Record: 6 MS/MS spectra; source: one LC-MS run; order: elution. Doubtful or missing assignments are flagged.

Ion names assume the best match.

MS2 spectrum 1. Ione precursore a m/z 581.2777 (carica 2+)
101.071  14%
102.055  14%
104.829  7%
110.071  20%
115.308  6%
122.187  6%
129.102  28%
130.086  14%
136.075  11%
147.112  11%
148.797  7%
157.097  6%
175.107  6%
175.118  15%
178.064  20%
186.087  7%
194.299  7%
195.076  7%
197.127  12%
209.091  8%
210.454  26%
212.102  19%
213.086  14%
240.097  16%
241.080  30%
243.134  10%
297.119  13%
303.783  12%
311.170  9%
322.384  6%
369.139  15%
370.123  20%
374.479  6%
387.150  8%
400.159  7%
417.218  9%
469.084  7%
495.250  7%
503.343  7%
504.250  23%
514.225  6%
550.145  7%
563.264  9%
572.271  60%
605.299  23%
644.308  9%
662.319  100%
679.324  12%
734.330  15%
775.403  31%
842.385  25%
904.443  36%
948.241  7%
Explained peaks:
mz,ion
662.319,y6+
572.271,precursor-H2O++
904.443,y8+
775.403,y7+
241.080,b2-NH3+
605.299,y5+
504.250,y4+
370.123,b3-NH3+
240.097,b2-H2O+
369.139,b3-H2O+
175.118,y1+
101.071,a1+
102.055,imm E
243.134,internal EL
417.218,y3+
644.308,y6-H2O+
387.150,b3+
Putative peptide: QEELGTSNQR 0.99
Molecular formula: C45H76N16O20 | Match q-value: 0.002 | Order not shown by the fragments: Q1-E2, N8-Q9

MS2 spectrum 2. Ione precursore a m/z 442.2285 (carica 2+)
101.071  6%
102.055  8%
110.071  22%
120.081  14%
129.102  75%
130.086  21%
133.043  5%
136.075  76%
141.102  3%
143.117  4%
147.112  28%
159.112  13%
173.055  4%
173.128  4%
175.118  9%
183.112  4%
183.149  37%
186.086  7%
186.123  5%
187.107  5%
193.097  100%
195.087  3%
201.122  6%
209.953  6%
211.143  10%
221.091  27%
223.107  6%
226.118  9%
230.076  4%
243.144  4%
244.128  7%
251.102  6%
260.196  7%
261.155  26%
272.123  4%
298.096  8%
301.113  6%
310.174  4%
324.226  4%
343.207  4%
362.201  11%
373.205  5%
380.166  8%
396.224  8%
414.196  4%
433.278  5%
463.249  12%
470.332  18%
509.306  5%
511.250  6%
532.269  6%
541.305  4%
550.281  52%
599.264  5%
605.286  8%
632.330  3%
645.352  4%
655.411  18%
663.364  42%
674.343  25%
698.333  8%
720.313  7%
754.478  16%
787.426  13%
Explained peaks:
mz,ion
193.097,a2+
136.075,imm Y
129.102,y1-H2O+
550.281,y5+
663.364,y6+
147.112,y1+
221.091,b2+
261.155,y2+
130.086,y1-NH3+
463.249,y4+
362.201,y3+
605.286,b6-H2O+
244.128,y2-NH3+
720.313,b7-NH3+
201.122,internal LS
532.269,y5-H2O+
645.352,y6-H2O+
173.128,internal LS-CO
243.144,y2-H2O+
183.112,internal LS-H2O
Putative peptide: GYLSTTNK 0.99
Molecular formula: C38H62N10O14 | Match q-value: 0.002 | Order not shown by the fragments: G1-Y2

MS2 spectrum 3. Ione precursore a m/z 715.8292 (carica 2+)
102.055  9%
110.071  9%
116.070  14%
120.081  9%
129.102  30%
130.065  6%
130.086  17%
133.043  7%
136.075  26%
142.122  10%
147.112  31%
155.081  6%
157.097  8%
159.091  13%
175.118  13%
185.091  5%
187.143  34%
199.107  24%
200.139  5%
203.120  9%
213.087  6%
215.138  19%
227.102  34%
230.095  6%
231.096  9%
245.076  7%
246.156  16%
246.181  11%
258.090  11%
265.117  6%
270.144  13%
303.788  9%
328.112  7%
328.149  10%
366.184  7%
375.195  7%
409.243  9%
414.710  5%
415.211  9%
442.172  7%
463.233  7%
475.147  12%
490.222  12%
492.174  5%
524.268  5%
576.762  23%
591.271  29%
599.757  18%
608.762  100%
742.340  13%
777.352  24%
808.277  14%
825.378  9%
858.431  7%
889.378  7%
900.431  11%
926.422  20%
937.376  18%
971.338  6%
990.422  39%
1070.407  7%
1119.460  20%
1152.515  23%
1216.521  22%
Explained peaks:
mz,ion
608.762,y10++
990.422,y8+
187.143,a2+
147.112,y1+
129.102,y1-H2O+
136.075,imm Y
576.762,y10-CH4SO++
1152.515,y10-CH4SO+
1216.521,y10+
926.422,y8-CH4SO+
1119.460,y9+
215.138,b2+
599.757,y10-H2O++
130.086,y1-NH3+
742.340,y6+
246.181,y2+
328.149,internal TPE
409.243,y3+
825.378,y7-CH4SO+
102.055,imm E
889.378,y7+
524.268,y4+
Putative peptide: ITPETM[+15.9949]SMDYVK 0.95
Molecular formula: C61H99N13O22S2 | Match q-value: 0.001 | Order not shown by the fragments: I1-T2, S7-M8

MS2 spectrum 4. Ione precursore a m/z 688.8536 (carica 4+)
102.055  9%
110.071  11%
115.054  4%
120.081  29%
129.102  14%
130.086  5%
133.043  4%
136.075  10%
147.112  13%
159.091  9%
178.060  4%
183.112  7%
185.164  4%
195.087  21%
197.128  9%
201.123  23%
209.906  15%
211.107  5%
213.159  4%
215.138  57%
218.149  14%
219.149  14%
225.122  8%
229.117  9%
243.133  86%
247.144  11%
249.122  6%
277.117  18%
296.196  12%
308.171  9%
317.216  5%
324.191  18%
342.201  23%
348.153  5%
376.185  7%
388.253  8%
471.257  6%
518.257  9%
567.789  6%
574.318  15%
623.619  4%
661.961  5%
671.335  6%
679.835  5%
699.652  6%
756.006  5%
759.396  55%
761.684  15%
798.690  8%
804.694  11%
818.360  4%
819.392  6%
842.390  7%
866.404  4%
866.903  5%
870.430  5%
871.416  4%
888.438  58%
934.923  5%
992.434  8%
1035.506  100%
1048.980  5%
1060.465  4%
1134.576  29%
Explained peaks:
mz,ion
120.081,imm F
195.087,b2+
129.102,y1-H2O+
147.112,y1+
110.071,imm H
308.171,b3+
102.055,imm E
819.392,y8+
130.086,y1-NH3+
133.043,imm C(cam)
Putative peptide: GHIVVDEFQNTTRPTVHALGDVC[+57.0215]GK via the M+2 peak 0.55 / EVIETGKLDTTRFLQQEEQQVMK via the M+2 peak 0.10
The fragments do not clearly separate these candidates.

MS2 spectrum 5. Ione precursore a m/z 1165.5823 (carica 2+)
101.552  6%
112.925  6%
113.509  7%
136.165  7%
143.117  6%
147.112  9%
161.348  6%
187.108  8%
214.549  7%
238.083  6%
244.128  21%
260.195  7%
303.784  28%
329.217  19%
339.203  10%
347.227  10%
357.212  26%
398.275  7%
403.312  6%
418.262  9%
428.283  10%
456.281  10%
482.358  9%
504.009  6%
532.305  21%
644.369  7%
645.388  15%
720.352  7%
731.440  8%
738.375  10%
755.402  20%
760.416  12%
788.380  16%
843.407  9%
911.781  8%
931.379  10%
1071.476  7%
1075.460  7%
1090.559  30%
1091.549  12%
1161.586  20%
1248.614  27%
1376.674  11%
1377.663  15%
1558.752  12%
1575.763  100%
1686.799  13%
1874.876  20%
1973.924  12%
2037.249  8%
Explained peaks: none made
Putative peptide: unknown

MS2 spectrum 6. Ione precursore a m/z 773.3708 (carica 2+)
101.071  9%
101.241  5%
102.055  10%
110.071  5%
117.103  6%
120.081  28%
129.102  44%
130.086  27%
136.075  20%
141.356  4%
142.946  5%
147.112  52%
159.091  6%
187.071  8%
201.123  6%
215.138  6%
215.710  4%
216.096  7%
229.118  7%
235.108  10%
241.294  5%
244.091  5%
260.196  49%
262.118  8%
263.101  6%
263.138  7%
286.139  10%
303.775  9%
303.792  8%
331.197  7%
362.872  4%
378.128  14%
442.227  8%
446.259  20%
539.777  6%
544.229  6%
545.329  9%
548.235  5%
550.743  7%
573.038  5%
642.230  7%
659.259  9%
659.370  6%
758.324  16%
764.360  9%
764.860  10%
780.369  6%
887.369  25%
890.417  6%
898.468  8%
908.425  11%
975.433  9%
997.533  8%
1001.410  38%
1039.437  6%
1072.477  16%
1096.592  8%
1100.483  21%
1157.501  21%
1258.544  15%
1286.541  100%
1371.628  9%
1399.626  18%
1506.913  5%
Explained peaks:
mz,ion
1286.541,b11+
147.112,y1+
260.196,y2+
129.102,y1-H2O+
1001.410,b8+
120.081,imm F
130.086,y1-NH3+
887.369,b7+
1100.483,b9+
1157.501,b10+
446.259,y4+
1399.626,b12+
1072.477,a9+
758.324,b6+
1258.544,a11+
102.055,imm E
764.860,precursor-NH3++
286.139,internal VGE
545.329,y5+
1371.628,a12+
659.259,b5+
764.360,precursor-H2O++
187.071,internal GE
442.227,internal VENV
229.118,internal VE
642.230,b5-NH3+
550.743,b9++
216.096,internal EN-CO
201.123,internal VE-CO
659.370,y6+
544.229,b4+
244.091,internal EN
Putative peptide: C[+39.9949]PFRDVENVGELK 0.70

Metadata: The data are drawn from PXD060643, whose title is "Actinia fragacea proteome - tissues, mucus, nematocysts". The sample was taken from Actinia fragacea. Recorded for this sample: extract: SDT buffer protein extract, trypsin digest. Proteolysis: trypsin. Acquisition details: instrument Q Exactive HF, fragmentation HCD.